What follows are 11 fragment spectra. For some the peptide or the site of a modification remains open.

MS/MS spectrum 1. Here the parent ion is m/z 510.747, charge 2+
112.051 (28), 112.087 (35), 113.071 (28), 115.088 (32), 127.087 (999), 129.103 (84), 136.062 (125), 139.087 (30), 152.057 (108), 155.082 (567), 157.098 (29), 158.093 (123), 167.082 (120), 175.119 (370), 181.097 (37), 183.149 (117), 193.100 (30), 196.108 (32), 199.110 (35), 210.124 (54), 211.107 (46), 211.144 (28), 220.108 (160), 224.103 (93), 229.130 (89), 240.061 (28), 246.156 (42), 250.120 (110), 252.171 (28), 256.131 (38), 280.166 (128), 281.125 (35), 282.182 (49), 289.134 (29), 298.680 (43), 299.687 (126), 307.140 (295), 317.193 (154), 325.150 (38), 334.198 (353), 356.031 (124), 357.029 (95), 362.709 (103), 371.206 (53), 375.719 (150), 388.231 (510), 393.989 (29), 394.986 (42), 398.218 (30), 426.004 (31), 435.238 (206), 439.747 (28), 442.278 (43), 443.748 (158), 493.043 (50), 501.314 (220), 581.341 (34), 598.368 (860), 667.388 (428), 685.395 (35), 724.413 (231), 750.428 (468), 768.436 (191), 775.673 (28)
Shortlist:
1. GPTS[Phospho]PIAAAR, 0.99
Monoisotopic mass: 1019.4801 Da | Explained intensity: 60% | Bond coverage: 8 of 9
Peak annotations: 112.087 = imm R-NH3, 127.087 = a2+, 155.082 = b2+, 158.093 = y1-NH3+, 175.119 = y1+, 183.149 = PI-CO internal, 211.144 = PI internal, 229.130 = y2-NH3+, 246.156 = y2+, 256.131 = b3+, 282.182 = PIA internal, 299.687 = y6++, 317.193 = y3+, 325.150 = b4-H3PO4+, 334.198 = y7-H3PO4++, 371.206 = y4-NH3+, 388.231 = y4+, 501.314 = y5+, 581.341 = y6-NH3+, 598.368 = y6+, 667.388 = y7-H3PO4+, 768.436 = y8-H3PO4+

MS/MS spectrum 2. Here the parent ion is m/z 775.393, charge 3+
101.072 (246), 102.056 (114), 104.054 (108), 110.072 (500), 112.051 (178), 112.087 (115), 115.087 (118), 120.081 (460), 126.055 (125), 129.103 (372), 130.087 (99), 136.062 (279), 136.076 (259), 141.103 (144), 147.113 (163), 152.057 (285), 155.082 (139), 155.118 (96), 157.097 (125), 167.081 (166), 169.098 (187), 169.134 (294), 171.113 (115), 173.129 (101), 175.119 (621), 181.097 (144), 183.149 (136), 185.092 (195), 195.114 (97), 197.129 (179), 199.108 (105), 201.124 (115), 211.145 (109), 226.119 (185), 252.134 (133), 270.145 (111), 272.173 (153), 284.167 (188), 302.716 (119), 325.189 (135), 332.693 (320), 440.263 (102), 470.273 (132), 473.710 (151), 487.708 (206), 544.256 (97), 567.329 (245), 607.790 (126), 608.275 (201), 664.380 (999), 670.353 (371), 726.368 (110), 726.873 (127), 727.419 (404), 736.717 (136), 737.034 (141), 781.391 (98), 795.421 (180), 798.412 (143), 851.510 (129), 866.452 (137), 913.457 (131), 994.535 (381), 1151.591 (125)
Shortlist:
1. QAS[Phospho]PARKPVGTPSTAMPPPPTR, 0.60
2. QASPARKPVGT[Phospho]PSTAMPPPPTR, 0.30
Peak annotations (top candidate): 101.072 = a1+, 104.054 = imm M, 112.087 = imm R-NH3, 175.119 = y1+, 284.167 = y5++, 332.693 = y6++, 470.273 = y4+, 567.329 = y5+, 664.380 = y6+, 795.421 = y7+, 866.452 = y8+, 1151.591 = y11+

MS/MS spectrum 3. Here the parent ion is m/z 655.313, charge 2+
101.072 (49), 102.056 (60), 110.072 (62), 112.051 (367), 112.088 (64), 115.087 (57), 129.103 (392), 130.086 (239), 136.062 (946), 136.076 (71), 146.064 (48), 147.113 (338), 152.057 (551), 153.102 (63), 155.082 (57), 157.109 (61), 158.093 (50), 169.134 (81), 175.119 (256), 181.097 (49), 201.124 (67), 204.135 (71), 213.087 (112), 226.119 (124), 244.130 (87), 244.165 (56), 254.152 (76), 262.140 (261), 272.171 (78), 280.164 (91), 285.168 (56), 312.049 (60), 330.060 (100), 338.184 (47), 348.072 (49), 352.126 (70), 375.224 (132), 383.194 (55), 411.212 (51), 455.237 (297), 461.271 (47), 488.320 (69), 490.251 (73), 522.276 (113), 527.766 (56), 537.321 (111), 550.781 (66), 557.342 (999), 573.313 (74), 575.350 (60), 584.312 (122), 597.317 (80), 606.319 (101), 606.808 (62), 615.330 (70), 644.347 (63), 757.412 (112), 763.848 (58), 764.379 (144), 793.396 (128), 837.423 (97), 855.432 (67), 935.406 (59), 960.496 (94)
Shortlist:
1. RQTS[Phospho]PGIDLDK, 0.80
2. RQT[Phospho]SPGIDLDK, 0.20
Peak annotations (top candidate): 101.072 = imm Q, 112.088 = imm R-NH3, 129.103 = y1-H2O+, 130.086 = y1-NH3+, 147.113 = y1+, 244.130 = y2-H2O+, 262.140 = y2+, 285.168 = b2+, 375.224 = y3+, 383.194 = PGID internal, 455.237 = b4-H3PO4+, 490.251 = y4+, 606.319 = precursor-H3PO4++, 757.412 = y7+, 837.423 = b8-H3PO4+, 935.406 = b8+

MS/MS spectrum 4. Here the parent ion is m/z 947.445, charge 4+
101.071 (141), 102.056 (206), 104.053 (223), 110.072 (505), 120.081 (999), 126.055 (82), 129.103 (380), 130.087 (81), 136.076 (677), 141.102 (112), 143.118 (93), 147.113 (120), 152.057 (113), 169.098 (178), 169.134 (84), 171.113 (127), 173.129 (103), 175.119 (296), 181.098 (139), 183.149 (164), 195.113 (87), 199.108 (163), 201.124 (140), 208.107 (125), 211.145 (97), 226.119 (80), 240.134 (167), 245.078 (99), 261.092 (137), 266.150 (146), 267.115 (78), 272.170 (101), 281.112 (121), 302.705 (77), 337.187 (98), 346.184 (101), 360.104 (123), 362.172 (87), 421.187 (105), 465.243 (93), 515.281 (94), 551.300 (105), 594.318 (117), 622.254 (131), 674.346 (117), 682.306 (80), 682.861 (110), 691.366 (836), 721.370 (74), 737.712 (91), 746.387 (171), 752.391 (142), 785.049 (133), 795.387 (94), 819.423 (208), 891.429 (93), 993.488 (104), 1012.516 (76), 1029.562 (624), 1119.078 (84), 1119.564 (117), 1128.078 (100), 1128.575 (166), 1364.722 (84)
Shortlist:
1. FGFGGISFPTYMEPPAAQQQTS[Phospho]PTHPIQPPGHQR, 0.35
2. FGFGGISFPTYMEPPAAQQQT[Phospho]SPTHPIQPPGHQR, 0.10
3. FGFGGISFPTY[Phospho]MEPPAAQQQTSPTHPIQPPGHQR, 0.05
4. FGFGGIS[Phospho]FPTYMEPPAAQQQTSPTHPIQPPGHQR, 0.05
Peak annotations (top candidate): 101.071 = imm Q, 102.056 = imm E, 104.053 = imm M, 110.072 = imm H, 120.081 = imm F, 136.076 = imm Y, 141.102 = PA-CO internal, 143.118 = GI-CO internal, 169.098 = PA internal, 171.113 = GI internal, 173.129 = IS-CO internal, 175.119 = y1+, 181.098 = PT-H2O internal, 183.149 = PI-CO internal, 195.113 = PP internal, 199.108 = PT internal, 201.124 = IS internal, 211.145 = PI internal, 226.119 = QP internal, 240.134 = PAA internal, 261.092 = ME internal, 266.150 = PPA internal, 337.187 = PPAA internal, 346.184 = y6++, 362.172 = PTY internal, 465.243 = PPAAQ internal, 515.281 = y9++, 594.318 = y5+, 622.254 = PTYME internal, 674.346 = y6-NH3+, 682.861 = y12++, 691.366 = y6+, 785.049 = y21+++, 795.387 = b8-H2O+, 819.423 = y7+, 993.488 = b10-H2O+, 1029.562 = y9+, 1128.078 = y21-H3PO4++, 1128.575 = y21-H3PO4++ 13C, 1364.722 = y12+

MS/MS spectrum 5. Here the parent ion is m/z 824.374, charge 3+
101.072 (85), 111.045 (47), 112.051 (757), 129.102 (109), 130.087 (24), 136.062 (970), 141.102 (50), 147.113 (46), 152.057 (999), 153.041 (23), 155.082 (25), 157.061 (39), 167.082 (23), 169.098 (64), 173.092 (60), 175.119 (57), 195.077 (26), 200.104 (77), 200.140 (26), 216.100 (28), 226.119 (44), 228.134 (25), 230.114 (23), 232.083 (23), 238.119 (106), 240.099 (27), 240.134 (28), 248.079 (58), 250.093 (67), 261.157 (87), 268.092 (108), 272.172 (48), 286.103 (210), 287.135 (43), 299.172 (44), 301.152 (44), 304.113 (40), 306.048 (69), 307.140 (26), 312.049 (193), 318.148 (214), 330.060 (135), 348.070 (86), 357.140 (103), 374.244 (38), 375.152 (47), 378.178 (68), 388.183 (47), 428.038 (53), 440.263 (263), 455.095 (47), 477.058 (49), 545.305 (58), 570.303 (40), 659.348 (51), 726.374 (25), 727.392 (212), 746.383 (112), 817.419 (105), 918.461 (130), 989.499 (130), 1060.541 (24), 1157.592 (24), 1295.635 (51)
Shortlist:
1. DSTAQTSAQVASS[Phospho]PAATASNGNLNK, 0.55
2. DSTAQTSAQVAS[Phospho]SPAATASNGNLNK, 0.25
3. DSTAQTS[Phospho]AQVASSPAATASNGNLNK, 0.10
4. DSTAQT[Phospho]SAQVASSPAATASNGNLNK, 0.05
Peak annotations (top candidate): 101.072 = imm Q, 129.102 = y1-H2O+, 130.087 = y1-NH3+, 147.113 = y1+, 261.157 = y2+, 286.103 = b3-H2O+, 304.113 = b3+, 357.140 = b4-H2O+, 374.244 = y3+, 375.152 = b4+, 545.305 = y5+, 659.348 = y6+, 746.383 = y7+, 817.419 = y8+, 918.461 = y9+, 989.499 = y10+, 1060.541 = y11+, 1157.592 = y12+

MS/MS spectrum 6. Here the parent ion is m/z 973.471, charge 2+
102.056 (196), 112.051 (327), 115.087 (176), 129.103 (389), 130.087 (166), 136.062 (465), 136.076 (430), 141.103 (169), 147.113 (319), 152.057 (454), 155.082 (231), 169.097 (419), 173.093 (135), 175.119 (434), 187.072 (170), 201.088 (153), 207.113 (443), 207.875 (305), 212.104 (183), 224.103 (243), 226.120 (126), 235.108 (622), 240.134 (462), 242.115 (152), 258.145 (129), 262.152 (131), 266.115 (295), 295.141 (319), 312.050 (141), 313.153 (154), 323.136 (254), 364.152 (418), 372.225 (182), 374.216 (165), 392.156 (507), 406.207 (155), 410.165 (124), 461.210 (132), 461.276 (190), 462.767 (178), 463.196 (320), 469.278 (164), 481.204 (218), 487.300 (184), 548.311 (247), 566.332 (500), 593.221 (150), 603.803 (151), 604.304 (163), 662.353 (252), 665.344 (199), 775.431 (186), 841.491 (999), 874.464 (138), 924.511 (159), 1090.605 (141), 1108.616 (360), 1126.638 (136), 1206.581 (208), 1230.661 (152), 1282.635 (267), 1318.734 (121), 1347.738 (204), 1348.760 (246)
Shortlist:
1. S[Phospho]SGLSSVPASRPSSPPPGAK, 0.65
2. SSGLS[Phospho]SVPASRPSSPPPGAK, 0.10
3. SSGLSS[Phospho]VPASRPSSPPPGAK, 0.05
4. SSGLSSVPASRPSS[Phospho]PPPGAK, 0.05
Peak annotations (top candidate): 129.103 = y1-H2O+, 130.087 = y1-NH3+, 147.113 = y1+, 258.145 = y3-NH3+, 372.225 = y4+, 469.278 = y5+, 566.332 = y6+, 1230.661 = y13-H2O+, 1282.635 = b14-H3PO4+, 1347.738 = y14+

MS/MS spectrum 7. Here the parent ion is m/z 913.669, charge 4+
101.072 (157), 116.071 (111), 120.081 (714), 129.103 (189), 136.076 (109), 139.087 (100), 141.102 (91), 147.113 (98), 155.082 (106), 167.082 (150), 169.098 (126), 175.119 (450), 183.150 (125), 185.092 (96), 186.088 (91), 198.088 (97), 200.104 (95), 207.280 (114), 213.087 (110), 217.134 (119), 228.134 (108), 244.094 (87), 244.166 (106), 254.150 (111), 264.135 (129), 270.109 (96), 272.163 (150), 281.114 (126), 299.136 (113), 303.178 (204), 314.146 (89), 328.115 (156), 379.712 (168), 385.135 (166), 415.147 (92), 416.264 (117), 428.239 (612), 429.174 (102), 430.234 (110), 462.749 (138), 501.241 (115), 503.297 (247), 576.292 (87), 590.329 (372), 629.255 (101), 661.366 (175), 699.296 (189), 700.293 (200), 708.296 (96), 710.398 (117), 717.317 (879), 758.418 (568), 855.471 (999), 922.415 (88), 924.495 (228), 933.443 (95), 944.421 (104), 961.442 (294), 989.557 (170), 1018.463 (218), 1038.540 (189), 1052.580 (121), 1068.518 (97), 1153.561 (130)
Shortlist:
1. QRTDTDPFGPDDSLTGSAILGGAQDNS[Phospho]PPASSLQR, 0.90
Monoisotopic mass: 3650.6486 Da | Explained intensity: 79% | Bond coverage: 12 of 34
Peak annotations: 101.072 = a1+, 120.081 = imm F, 141.102 = PA-CO internal, 155.082 = GP internal, 169.098 = PA internal, 175.119 = y1+, 185.092 = DP-CO internal, 186.088 = GGA internal, 200.104 = AQ internal, 213.087 = DP internal, 228.134 = LGG internal, 244.094 = QD internal, 254.150 = LTG-H2O internal, 270.109 = GPD internal, 272.163 = LTG internal, 303.178 = y2+, 314.146 = GGAQ internal, 328.115 = PDD internal, 379.712 = y7++, 385.135 = GPDD internal, 415.147 = PDDS internal, 416.264 = y3+, 428.239 = y8++, 429.174 = AQDN internal, 462.749 = y9-H3PO4++, 501.241 = b4+, 503.297 = y4+, 590.329 = y5+, 629.255 = PFGPDD internal, 661.366 = y6+, 700.293 = b6-NH3+, 708.296 = b13-NH3++, 717.317 = b6+, 758.418 = y7+, 855.471 = y8+, 922.415 = b18-H2O++, 924.495 = y9-H3PO4+, 933.443 = a8+, 944.421 = b8-NH3+, 961.442 = b8+, 1018.463 = b9+, 1038.540 = y10-H3PO4+, 1153.561 = y11-H3PO4+

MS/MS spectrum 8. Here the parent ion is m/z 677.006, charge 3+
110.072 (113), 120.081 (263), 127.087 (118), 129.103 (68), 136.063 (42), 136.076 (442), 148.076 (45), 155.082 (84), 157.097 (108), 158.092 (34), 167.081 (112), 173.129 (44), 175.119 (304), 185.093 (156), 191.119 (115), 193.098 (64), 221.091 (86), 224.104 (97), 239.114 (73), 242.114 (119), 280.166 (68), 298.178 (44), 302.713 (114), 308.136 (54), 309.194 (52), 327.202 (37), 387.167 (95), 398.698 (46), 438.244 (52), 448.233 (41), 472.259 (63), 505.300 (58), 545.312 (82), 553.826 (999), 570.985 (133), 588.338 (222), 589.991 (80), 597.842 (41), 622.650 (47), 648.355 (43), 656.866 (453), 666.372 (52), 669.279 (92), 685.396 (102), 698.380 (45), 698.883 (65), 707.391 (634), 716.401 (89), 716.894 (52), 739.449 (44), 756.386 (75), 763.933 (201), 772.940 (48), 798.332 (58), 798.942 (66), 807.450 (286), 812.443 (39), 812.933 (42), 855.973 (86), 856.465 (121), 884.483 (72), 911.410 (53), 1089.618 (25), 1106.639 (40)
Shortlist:
1. YGPSITHS[Phospho]PPRAPGVTGVR, 0.98
Monoisotopic mass: 2027.9942 Da | Explained intensity: 73% | Bond coverage: 9 of 18
Peak annotations: 110.072 = imm H, 127.087 = GP-CO internal, 129.103 = GV-CO internal, 136.076 = imm Y, 155.082 = GP internal, 157.097 = GV internal, 158.092 = y1-NH3+, 167.081 = PS-H2O internal, 175.119 = y1+, 185.093 = PS internal, 193.098 = a2+, 221.091 = b2+, 224.104 = GPS-H2O internal, 239.114 = TH internal, 242.114 = GPS internal, 280.166 = PSI-H2O internal, 298.178 = PSI internal, 387.167 = b4-H2O+, 505.300 = y10++, 545.312 = y11-NH3++, 553.826 = y11++, 588.338 = y6+, 622.650 = y18+++, 656.866 = y13-H3PO4++, 685.396 = y7+, 707.391 = y14-H3PO4++, 756.386 = y14++, 763.933 = y15-H3PO4++, 807.450 = y16-H3PO4++, 812.933 = y15++, 855.973 = y17-H3PO4++, 884.483 = y18-H3PO4++, 1089.618 = y11-NH3+, 1106.639 = y11+

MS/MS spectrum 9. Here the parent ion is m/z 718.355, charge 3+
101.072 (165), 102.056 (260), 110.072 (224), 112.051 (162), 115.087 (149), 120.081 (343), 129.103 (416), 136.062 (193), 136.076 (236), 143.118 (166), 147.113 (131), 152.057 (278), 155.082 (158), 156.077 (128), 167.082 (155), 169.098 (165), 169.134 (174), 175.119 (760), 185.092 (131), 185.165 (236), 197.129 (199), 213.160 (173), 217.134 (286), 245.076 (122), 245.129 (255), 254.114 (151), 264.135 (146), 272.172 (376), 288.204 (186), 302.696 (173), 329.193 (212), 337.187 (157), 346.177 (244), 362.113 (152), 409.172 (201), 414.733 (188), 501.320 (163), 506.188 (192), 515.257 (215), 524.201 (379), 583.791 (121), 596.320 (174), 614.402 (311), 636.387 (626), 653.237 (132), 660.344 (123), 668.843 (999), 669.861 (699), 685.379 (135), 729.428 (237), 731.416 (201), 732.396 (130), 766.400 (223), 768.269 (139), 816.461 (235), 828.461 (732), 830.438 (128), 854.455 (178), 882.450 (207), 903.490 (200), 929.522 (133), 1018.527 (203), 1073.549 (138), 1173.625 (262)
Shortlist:
1. SRPSSVQS[Phospho]APFTPGSLTPTR, 0.50
2. S[Phospho]RPSSVQSAPFTPGSLTPTR, 0.25
3. SRPSS[Phospho]VQSAPFTPGSLTPTR, 0.05
4. SRPS[Phospho]SVQSAPFTPGSLTPTR, 0.05
Peak annotations (top candidate): 101.072 = imm Q, 120.081 = imm F, 175.119 = y1+, 346.177 = PFT internal, 414.733 = y8++, 515.257 = b5+, 596.320 = b6-H2O+, 731.416 = y7+, 828.461 = y8+, 882.450 = b9-H3PO4+, 929.522 = y9+, 1173.625 = y11+

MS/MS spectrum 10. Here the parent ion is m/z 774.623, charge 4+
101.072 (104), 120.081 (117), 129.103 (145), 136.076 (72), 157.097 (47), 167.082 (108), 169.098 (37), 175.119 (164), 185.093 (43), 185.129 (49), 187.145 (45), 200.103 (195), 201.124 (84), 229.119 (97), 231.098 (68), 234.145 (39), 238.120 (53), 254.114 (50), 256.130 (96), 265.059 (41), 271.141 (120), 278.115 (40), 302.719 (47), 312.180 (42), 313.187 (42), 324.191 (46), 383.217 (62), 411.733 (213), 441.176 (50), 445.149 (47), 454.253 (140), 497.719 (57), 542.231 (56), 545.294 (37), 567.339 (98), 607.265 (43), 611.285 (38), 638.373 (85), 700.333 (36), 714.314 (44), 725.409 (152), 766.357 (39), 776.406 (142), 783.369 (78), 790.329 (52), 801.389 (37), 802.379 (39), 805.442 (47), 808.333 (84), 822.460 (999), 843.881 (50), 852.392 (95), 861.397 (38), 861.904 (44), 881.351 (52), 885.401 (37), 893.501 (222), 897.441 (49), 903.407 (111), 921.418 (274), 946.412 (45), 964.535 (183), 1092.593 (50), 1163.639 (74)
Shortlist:
1. KTMMDGGSLPS[Phospho]PTYTATIAQAAPSAIAAHR, 0.60
2. KTMMDGGSLPSPTYT[Phospho]ATIAQAAPSAIAAHR, 0.15
3. KTMMDGGSLPSPTYTAT[Phospho]IAQAAPSAIAAHR, 0.15
4. KTMMDGGSLPSPT[Phospho]YTATIAQAAPSAIAAHR, 0.10
Peak annotations (top candidate): 101.072 = imm Q, 136.076 = imm Y, 157.097 = PS-CO internal, 167.082 = PS-H2O internal, 169.098 = AP internal, 175.119 = y1+, 185.093 = PS internal, 185.129 = IA internal, 200.103 = AQ internal, 201.124 = SL internal, 238.120 = APS-H2O internal, 256.130 = APS internal, 265.059 = PS[Phospho] internal, 271.141 = AQA internal, 312.180 = y2+, 313.187 = IAQ internal, 383.217 = y3+, 411.733 = y8++, 454.253 = y4+, 567.339 = y5+, 607.265 = b5+, 638.373 = y6+, 725.409 = y7+, 790.329 = b8-H2O+, 805.442 = y8-NH3+, 808.333 = b8+, 822.460 = y8+, 861.397 = b17-H3PO4++, 861.904 = b17-H3PO4++ 13C, 893.501 = y9+, 903.407 = b9-H2O+, 921.418 = b9+, 964.535 = y10+, 1092.593 = y11+, 1163.639 = y12+

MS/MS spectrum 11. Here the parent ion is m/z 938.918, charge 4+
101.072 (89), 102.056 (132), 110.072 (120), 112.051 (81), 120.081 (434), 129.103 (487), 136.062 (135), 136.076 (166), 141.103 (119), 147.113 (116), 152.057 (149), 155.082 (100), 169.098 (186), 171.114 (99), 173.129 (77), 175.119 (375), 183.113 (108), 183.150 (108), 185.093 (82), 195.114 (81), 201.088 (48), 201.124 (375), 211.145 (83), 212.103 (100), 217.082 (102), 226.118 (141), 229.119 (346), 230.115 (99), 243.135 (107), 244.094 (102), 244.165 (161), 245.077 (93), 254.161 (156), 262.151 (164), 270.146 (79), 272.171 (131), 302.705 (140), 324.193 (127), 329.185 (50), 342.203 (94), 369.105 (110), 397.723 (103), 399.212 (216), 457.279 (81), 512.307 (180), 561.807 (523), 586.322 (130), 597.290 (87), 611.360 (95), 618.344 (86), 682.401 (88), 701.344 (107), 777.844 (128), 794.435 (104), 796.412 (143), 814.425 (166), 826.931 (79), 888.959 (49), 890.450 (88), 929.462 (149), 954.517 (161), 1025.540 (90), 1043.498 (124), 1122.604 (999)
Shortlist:
1. KTQVEDLDNS[Phospho]SDDESDIEAGDSSLPAGSQAVIHSR, 0.30
2. KTQVEDLDNSSDDES[Phospho]DIEAGDSSLPAGSQAVIHSR, 0.30
3. KTQVEDLDNSS[Phospho]DDESDIEAGDSSLPAGSQAVIHSR, 0.25
Peak annotations (top candidate): 101.072 = imm Q, 102.056 = imm E, 110.072 = imm H, 175.119 = y1+, 226.118 = PAG internal, 244.094 = AGD internal, 262.151 = y2+, 329.185 = TQV internal, 399.212 = y3+, 457.279 = b4+, 561.807 = y11++, 586.322 = b5+, 611.360 = y5+, 618.344 = y12++, 682.401 = y6+, 701.344 = b6+, 796.412 = b7-H2O+, 814.425 = b7+, 826.931 = y17++, 929.462 = b8+, 954.517 = y9+, 1025.540 = y10+, 1043.498 = b9+, 1122.604 = y11+

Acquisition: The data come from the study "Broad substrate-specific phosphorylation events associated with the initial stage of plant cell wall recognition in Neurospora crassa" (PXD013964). The biological material was derived from Neurospora crassa. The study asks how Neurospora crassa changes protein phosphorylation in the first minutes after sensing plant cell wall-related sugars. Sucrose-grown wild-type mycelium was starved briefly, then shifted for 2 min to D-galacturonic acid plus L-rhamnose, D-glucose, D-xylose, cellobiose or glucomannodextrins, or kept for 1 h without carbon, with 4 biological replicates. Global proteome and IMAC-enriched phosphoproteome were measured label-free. Cleavage enzyme: trypsin. Instrument | Q Exactive.